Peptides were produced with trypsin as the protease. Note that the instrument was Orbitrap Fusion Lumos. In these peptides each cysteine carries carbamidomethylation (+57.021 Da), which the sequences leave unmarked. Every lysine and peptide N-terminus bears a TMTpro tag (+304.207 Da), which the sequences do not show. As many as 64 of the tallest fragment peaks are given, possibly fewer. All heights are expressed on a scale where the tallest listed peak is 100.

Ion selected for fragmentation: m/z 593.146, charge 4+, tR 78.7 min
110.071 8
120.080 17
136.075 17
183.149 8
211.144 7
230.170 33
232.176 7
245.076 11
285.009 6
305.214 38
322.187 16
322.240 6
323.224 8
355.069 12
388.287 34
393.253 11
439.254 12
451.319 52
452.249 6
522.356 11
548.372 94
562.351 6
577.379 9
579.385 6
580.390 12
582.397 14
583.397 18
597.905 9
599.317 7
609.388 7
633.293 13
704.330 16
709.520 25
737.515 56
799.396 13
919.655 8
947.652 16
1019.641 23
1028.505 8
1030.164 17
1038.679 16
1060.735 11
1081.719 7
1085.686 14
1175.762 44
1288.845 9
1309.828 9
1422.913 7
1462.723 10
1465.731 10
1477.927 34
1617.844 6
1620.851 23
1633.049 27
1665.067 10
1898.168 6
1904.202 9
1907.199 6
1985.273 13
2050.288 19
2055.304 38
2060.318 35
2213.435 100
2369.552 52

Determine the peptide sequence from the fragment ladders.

Precursor neutral mass is 2368.555 Da (m/z 593.146, charge state 4+).

y ions, from the C-terminus, starting at water plus a proton (19.018):
y1 451.319: +432.301 = K(+304.21)
y2 548.372: +97.053 = P
y4 1081.719: +533.347 = perhaps K(+304.21) + T (order unknown)
y6 1309.828: +228.109 = perhaps D + L/I, or E + V, or M + P (order unknown)
y7 1422.913: +113.085 = L/I
y9 1633.049: +210.136 = perhaps L/I + P (order unknown)
Difference between MH+ and the last y ion: 736.51 = K(+304.21) with the terminal +304.21

b series from the N-terminal end, starting value H+ (1.007):
b1 737.515: +736.508 = K(+304.21) with the terminal +304.21
b3 947.652: +210.137 = perhaps L/I + P (order unknown)
b4 1060.735: +113.083 = L/I
b5 1175.762: +115.027 = D
b6 1288.845: +113.083 = L/I

Reading, N- to C-terminus: K{210.137}LDL{533.347}PK (unresolved stretches are given as masses). Mass does not tell L from I, so L stands for either.

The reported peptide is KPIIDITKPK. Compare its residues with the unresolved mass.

210.137 Da is PI, whose residues add up to 210.137.
533.347 Da is TK[TMTpro], whose residues add up to 533.350.
The whole peptide comes to 2368.556 Da, against 2368.555 measured.

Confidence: 0.99
Assignments: 451.32 y1, 548.37 y2, 1081.72 y4, 597.91 y5(2+), 1309.83 y6, 1422.91 y7, 1633.05 y9, 737.52 b1, 947.65 b3, 1060.74 b4, 1175.76 b5, 1288.85 b6, 522.36 b4-17(2+), 579.39 b5-18(2+), 709.52 a1, 919.66 a3, 2369.55 precursor, 439.25 internal PIID, 305.21 whole tag